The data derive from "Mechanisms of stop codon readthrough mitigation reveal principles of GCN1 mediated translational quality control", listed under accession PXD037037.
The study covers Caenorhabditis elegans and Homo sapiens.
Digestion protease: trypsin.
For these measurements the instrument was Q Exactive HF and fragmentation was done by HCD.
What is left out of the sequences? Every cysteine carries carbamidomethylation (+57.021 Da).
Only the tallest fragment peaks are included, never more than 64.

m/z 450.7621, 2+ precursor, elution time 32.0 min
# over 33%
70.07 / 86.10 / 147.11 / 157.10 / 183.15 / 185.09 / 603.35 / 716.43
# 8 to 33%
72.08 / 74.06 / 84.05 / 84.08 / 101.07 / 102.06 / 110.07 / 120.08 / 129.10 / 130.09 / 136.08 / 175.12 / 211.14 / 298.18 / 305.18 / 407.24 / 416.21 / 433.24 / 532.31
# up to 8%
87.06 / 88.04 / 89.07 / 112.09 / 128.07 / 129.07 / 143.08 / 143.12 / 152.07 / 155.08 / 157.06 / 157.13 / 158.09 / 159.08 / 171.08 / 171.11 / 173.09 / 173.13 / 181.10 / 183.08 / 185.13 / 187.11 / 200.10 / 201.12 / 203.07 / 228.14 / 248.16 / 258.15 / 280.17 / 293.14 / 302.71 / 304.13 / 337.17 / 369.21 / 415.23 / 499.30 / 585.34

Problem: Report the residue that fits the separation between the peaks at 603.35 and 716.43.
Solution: The match is leucine or isoleucine (L/I): gap 113.08, residue mass 113.08.

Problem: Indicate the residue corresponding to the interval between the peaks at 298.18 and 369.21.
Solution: The residue matching the gap of 71.03 is alanine (A), residue mass 71.04.

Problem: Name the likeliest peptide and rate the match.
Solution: SPIAVQGTK [confident]

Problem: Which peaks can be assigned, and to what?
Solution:
86.10: imm L/I
603.35: y_6
157.10: a_2
70.07: imm P
185.09: b_2
183.15: internal-PI-CO
147.11: y_1
716.43: y_7
407.24: y_8++
129.10: y_1-H2O
72.08: imm V
305.18: y_3
532.31: y_5
84.08: imm K-NH3
433.24: y_4
130.09: y_1-NH3
211.14: internal-PI
416.21: y_4-NH3
84.05: imm Q-NH3
101.07: imm Q
298.18: b_3
74.06: imm T
171.11: internal-AV
280.17: b_3-H2O
157.13: internal-IA-CO
185.13: internal-IA
369.21: b_4
248.16: y_2
585.34: y_6-H2O
159.08: internal-GT
228.14: internal-VQ
143.12: internal-AV-CO
258.15: y_5-NH3++

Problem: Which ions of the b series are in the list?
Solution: b2, b3 and b4.

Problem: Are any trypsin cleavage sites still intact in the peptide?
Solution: No, none.

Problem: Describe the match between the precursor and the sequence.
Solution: The calculated m/z equals 450.7611; accordingly, the error equals +2.2 ppm.